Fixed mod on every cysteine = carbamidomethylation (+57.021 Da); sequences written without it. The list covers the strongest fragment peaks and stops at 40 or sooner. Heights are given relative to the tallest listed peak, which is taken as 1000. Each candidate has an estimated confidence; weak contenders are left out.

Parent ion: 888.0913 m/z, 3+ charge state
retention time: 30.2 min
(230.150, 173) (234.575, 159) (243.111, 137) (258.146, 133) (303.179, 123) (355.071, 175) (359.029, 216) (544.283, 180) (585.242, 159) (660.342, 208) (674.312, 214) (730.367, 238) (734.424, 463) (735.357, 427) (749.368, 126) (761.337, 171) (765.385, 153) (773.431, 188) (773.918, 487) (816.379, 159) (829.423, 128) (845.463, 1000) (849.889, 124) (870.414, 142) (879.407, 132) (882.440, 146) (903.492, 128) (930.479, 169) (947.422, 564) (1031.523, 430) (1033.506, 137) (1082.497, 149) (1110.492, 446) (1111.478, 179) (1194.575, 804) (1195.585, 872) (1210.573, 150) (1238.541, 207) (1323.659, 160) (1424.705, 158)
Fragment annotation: 303.179 (y3), 660.342 (y6), 773.431 (y7), 1031.523 (y9), 1194.575 (y10), 674.312 (b6), 761.337 (b7), 947.422 (b8), 1110.492 (b9), 1238.541 (b10), 1082.497 (a9), 1195.585 (y10 M+1)
Peptide: SRTEAESWYQTKYEELQQTAGR at M+1 0.90
Modifications: none
Theoretical neutral mass: 2660.2467 Da
Backbone bonds with an ion: 10 of 21
Source protein: Keratin, type II cytoskeletal 5 (KRT5, P13647)
Position in protein: 353-374
Organism: Homo sapiens
Measured neutral mass: 2661.252 Da (M+1 peak)
Order not fixed by the main ion series: S1-E6, T11-K12, Q17-T19, A20-R22

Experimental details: The sample was prepared from Homo sapiens. Experimental condition: material: lung tissue; clinical group: lung squamous cell carcinoma tumor; method: label-free LC-MS/MS, Q Exactive, basic reversed-phase fractionation; fraction: bRPLC fraction 10. Proteins were digested with trypsin. Fragmentation type: HCD.